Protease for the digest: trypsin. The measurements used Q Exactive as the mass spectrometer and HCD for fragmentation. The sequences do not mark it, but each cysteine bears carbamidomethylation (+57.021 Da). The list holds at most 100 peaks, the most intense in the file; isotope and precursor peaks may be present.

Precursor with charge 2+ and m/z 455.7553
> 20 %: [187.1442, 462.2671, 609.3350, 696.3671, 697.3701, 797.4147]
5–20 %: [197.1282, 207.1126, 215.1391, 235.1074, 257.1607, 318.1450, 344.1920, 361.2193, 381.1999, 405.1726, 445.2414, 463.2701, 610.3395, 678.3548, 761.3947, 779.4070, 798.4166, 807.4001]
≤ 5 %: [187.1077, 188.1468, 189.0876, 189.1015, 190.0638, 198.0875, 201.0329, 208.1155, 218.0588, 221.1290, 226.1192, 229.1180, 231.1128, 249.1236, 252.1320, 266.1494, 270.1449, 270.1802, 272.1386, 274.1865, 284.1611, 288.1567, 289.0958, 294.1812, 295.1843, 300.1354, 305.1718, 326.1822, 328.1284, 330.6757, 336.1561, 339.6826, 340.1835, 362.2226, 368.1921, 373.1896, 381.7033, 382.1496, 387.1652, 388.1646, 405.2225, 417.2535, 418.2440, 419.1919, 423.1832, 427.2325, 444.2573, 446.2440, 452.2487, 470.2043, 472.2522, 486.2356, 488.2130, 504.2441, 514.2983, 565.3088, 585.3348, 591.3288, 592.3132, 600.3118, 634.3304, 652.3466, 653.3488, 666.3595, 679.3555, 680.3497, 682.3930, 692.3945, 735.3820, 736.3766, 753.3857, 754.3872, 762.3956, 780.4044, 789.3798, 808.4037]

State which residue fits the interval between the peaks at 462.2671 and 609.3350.
The spacing of 147.0679 matches phenylalanine (F), whose residue mass is 147.0684.

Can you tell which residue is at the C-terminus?
Arginine, i.e. R.

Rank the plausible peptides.
LTSFTSVR (99%)

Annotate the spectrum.
y6 = 696.37, y7 = 797.41, y6+i = 697.37, y4 = 462.27, a2 = 187.14, y5 = 609.34, int SF-CO = 207.11, y7+i = 798.42, b2-H2O = 197.13, y3 = 361.22, b2 = 215.14, y5+i = 610.34, y2-NH3 = 257.16, int SF = 235.11, y6-H2O = 678.35, y4+i = 463.27, y3-NH3 = 344.19, y4-NH3 = 445.24, y7-H2O = 779.41, int TSF-H2O = 318.15, y7-H2O+i = 780.40, y2 = 274.19, int TS = 189.09, y6-H2O+i = 679.36, int SV = 187.11, int TSV-H2O = 270.14, y6-H2O^2 = 339.68, b3-H2O = 284.16, y5-NH3 = 592.31, int TSF = 336.16, y4-H2O = 444.26, y5-H2O = 591.33, int FT = 249.12, a2+i = 188.15, int FT-CO = 221.13, int FT-H2O = 231.11, y6-H2O^2+i = 340.18, int SF-CO+i = 208.12, y4-NH3+i = 446.24, int TSV = 288.16, y5^2 = 305.17, y3+i = 362.22

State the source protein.
Inactive rhomboid protein 2 (RHBDF2, Q6PJF5), residues 219 to 226.

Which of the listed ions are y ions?
y2, y3, y4, y5, y6 and y7.

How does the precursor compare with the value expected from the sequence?
The calculated value is m/z 455.7533, and the resulting error is +4.5 ppm.